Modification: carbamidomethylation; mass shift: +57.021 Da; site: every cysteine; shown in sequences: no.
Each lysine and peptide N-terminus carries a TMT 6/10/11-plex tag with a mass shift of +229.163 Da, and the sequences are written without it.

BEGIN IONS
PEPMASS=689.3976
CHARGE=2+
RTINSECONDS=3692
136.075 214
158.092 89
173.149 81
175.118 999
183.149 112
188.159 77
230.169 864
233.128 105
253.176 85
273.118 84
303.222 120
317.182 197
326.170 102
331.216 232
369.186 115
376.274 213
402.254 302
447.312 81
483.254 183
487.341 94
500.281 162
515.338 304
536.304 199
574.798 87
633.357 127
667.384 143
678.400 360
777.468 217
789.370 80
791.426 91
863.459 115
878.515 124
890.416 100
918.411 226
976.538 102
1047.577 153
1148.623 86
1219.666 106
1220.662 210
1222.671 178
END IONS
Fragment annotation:
m/z 136.08: imm(Y)
m/z 158.09: y1-NH3
m/z 175.12: y1
m/z 230.17: intact tag
m/z 273.12: y2-NH3
m/z 303.22: a1
m/z 326.17: int(PLD)
m/z 331.22: b1
m/z 402.25: b2
m/z 483.25: y4-NH3
m/z 487.34: a3
m/z 500.28: y4
m/z 515.34: b3
m/z 678.40: b4
m/z 777.47: b5
m/z 863.46: y7
m/z 878.52: b6
m/z 976.54: y8
m/z 1047.58: y9
Peptide call: TALYVTPLDR
Match confidence: firm
Mods: only the fixed ones
Calculated mass: 1376.7867 Da
Explained intensity: 64%
Backbone bonds with an ion: 7 of 9
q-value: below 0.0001
Protein match: CGG triplet repeat-binding protein 1 (Cggbp1, Q8BHG9)
Protein's organism: Mus musculus
Stretches of unproven order: P7-D9

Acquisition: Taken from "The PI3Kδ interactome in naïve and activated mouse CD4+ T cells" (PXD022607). Organism of origin: Mus musculus. Recorded for this sample: material: CD4+ T cell blasts; extract: streptavidin affinity purification; mixed: p110δ-AviTag vs control pull-down, unstimulated vs TCR-stimulated. The enzyme used for digestion was trypsin. Peptides were fragmented with HCD and the spectra were recorded on Q Exactive Plus.